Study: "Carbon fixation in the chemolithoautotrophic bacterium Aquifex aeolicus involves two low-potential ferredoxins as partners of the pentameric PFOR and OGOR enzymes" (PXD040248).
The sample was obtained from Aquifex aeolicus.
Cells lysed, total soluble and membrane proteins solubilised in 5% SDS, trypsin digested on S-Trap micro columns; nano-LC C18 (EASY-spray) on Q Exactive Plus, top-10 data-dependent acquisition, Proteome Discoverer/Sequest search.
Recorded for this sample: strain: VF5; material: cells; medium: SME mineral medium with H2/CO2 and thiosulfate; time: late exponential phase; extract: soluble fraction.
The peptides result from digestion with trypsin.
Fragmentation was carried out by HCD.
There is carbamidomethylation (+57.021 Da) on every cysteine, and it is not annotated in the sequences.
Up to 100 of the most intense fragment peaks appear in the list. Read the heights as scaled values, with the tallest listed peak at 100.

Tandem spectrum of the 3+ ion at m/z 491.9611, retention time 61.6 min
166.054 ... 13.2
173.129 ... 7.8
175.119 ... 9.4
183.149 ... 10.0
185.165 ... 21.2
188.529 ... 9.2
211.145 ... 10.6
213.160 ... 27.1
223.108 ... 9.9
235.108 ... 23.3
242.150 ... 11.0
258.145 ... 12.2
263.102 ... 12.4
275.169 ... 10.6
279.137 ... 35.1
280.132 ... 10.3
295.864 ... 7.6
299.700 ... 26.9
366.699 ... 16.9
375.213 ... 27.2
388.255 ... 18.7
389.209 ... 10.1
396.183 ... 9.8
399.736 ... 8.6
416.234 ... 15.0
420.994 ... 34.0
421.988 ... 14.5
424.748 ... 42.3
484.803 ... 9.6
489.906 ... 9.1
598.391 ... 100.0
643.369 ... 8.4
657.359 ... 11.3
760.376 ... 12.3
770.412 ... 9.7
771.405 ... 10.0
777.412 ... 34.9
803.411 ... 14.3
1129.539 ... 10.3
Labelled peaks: 275.169 y2 +QK, 388.255 y3 +L, 598.391 y5 +PI, 299.700 y5(2+), 777.412 b6, 389.209 b6(2+), 258.145 y2-17
Best candidate: KYKEEVVPILQK
Estimated confidence: 0.90
Molecular formula: C69H116N16O19 | Backbone bonds with an ion: 4 of 11 | Protein's organism: Aquifex aeolicus | Residues whose order the peaks leave open: K1-V6, P8-I9, Q11-K12